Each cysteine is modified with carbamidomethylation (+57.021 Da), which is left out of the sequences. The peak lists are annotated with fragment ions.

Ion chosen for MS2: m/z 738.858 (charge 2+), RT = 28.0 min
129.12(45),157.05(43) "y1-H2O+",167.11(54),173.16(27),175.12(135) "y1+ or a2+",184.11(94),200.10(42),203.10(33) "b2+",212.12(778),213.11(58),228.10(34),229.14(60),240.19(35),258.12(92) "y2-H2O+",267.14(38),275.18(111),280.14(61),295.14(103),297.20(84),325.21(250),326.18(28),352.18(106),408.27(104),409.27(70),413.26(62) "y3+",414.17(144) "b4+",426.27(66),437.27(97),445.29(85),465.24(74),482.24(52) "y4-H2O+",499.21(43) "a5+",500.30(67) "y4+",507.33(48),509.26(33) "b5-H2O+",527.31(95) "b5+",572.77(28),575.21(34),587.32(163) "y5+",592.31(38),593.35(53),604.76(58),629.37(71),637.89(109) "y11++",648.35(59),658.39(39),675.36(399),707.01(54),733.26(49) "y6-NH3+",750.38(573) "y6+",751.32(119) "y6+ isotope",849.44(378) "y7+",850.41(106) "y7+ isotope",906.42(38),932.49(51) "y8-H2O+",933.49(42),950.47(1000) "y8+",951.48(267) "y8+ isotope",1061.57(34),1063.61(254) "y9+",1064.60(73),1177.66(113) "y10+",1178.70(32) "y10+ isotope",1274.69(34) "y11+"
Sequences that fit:
1. SDPNITVYSSHTR (99%)
Calculated monoisotopic mass: 1475.7005 Da
Explained intensity: 53%
Backbone bonds with an ion: 9 of 12
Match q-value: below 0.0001
Species: Mycolicibacterium smegmatis

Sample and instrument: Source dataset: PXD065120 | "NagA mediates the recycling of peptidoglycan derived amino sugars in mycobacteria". The sample was sourced from Mycolicibacterium smegmatis. Experimental condition: material: whole cells; medium: Middlebrook 7H9; time: mid-exponential phase (OD600 0.8); genotype: nagA deletion mutant. Digestion protease: trypsin. Instrument = Orbitrap Fusion. Low-resolution MS/MS; allow 0.5 m/z on fragment masses.